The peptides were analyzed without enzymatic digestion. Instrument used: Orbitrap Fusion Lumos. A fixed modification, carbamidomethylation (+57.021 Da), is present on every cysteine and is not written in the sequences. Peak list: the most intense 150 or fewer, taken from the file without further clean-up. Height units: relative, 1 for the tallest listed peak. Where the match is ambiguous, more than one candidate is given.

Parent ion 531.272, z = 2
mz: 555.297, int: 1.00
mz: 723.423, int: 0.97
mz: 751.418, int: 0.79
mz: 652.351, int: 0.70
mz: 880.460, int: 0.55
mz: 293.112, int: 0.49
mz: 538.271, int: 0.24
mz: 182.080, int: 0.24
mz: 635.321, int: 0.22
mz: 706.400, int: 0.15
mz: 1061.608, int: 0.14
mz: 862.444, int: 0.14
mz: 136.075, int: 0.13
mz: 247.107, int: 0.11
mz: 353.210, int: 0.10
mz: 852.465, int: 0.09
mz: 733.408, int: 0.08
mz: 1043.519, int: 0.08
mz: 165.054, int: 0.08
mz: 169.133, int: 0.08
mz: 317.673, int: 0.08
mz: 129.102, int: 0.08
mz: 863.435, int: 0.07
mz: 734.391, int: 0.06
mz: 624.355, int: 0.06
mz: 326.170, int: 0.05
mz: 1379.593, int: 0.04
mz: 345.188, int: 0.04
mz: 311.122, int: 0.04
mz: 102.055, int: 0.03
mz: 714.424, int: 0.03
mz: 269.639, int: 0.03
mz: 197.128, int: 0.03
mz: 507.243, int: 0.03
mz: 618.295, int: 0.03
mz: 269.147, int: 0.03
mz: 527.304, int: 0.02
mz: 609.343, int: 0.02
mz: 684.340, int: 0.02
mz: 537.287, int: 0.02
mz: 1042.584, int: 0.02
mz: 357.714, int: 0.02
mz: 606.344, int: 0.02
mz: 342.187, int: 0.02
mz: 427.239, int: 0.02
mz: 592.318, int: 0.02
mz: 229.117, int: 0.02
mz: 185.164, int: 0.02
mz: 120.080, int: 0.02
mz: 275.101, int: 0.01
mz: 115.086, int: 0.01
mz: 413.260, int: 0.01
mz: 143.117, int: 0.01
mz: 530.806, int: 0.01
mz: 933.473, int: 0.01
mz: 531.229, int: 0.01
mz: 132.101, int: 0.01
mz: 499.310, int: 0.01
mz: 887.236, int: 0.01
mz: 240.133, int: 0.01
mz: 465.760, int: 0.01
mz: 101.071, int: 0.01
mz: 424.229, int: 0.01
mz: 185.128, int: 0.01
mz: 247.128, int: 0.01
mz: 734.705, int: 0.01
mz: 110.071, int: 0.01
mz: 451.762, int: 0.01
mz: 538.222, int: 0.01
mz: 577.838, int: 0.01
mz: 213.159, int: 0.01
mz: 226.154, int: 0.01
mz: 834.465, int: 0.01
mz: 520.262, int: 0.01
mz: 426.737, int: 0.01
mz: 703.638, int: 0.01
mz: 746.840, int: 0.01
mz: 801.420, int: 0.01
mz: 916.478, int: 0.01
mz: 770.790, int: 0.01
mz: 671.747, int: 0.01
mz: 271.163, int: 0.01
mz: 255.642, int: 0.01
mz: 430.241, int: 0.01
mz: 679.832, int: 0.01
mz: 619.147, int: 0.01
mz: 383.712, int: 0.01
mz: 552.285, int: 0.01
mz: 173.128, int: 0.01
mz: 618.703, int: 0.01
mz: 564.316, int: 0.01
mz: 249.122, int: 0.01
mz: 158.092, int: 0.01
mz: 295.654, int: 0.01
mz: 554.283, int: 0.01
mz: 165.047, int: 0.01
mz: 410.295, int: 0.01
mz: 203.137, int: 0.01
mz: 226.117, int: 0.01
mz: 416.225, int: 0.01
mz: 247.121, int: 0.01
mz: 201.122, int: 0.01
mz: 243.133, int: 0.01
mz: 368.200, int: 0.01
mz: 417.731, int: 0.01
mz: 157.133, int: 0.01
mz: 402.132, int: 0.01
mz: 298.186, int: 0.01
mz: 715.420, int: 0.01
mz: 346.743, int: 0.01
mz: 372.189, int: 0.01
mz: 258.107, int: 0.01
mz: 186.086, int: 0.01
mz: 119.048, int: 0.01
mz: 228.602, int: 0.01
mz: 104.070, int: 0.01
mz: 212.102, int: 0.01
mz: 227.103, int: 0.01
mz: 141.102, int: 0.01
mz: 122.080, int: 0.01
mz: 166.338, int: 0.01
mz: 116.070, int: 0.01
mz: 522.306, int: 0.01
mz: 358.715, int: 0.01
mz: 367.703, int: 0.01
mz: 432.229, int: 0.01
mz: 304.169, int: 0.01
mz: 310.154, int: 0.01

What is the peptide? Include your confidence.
{"QGRVNPVEY": "secure, 99%"}

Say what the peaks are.
555.297 = b_5, 723.423 = a_7, 751.418 = b_7, 652.351 = b_6, 880.460 = b_8, 293.112 = y_2-H2O, 538.271 = b_5-NH3, 182.080 = y_1, 635.321 = b_6-NH3, 862.444 = b_8-H2O, 136.075 = Y immonium, 852.465 = a_8, 733.408 = b_7-H2O, 169.133 = internal PV-CO, 317.673 = b_6-H2O 2+, 863.435 = b_8-NH3, 734.391 = b_7-NH3, 624.355 = a_6, 326.170 = internal PVE, 311.122 = y_2, 102.055 = E immonium, 269.639 = b_5-NH3 2+, 197.128 = internal PV, 507.243 = y_4, 269.147 = b_5-H2O 2+, 527.304 = a_5, 537.287 = b_5-H2O, 342.187 = b_3, 427.239 = internal GRVN, 229.117 = internal VE, 933.473 = y_8, 101.071 = a_1, 424.229 = b_4-NH3, 158.092 = a_2, 201.122 = internal VE-CO, 186.086 = b_2, 212.102 = internal NP, 367.703 = b_7-NH3 2+

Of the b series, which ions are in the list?
b2, b3, b5, b6, b7 and b8.

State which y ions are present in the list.
y1, y2, y4 and y8.